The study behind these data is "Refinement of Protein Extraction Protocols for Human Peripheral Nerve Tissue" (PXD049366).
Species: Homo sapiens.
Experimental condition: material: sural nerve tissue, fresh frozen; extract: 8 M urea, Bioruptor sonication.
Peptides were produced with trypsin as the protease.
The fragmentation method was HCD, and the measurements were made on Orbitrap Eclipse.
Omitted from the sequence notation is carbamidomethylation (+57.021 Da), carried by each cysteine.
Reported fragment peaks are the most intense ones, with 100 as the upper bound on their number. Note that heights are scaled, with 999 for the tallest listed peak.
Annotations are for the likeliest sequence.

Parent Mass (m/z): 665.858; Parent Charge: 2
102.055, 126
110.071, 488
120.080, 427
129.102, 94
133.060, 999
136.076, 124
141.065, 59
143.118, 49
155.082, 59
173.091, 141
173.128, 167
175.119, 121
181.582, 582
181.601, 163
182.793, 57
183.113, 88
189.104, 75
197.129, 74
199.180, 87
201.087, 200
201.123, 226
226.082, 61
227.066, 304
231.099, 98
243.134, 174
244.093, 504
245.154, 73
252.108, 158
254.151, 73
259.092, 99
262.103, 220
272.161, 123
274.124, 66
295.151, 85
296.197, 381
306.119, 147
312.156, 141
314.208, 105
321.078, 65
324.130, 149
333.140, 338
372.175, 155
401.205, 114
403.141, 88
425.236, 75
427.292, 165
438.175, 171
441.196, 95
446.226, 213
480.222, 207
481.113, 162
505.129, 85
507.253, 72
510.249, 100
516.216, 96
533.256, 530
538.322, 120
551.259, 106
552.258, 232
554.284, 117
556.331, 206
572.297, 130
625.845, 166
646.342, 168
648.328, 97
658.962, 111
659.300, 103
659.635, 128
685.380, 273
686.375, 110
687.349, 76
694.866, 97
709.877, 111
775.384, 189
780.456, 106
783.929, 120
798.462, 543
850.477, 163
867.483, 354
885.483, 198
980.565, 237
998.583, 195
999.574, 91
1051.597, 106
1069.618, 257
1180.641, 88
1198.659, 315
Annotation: 102.055 is imm(E), 133.060 is y1, 173.091 is internal-AE-CO, 173.128 is a2, 183.113 is b2-H2O, 201.087 is internal-AE, 201.123 is b2, 231.099 is internal-EE-CO, 243.134 is internal-LE, 244.093 is y2-H2O, 254.151 is internal-SLA-H2O, 259.092 is internal-EE, 262.103 is y2, 272.161 is internal-SLA, 296.197 is b3-H2O, 314.208 is b3, 333.140 is y3, 372.175 is internal-LEE, 401.205 is internal-SLAE, 427.292 is b4, 446.226 is y4, 533.256 is y5, 538.322 is b5-H2O, 556.331 is b5, 646.342 is y6, 685.380 is b6, 775.384 is y7, 780.456 is b7-H2O, 798.462 is b7, 867.483 is b8-H2O, 980.565 is b9-H2O, 998.583 is b9, 1051.597 is b10-H2O, 1069.618 is b10, 1180.641 is b11-H2O, 1198.659 is b11
Peptide call: LSLLEELSLAEN (secure)
Cleavages seen: 10 of 11; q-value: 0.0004; Protein match: Mimecan (OGN, P20774); Residues: 166-177; Organism: Homo sapiens; Measured neutral mass: 1329.701 Da; Cleavage: one end was not made by the enzyme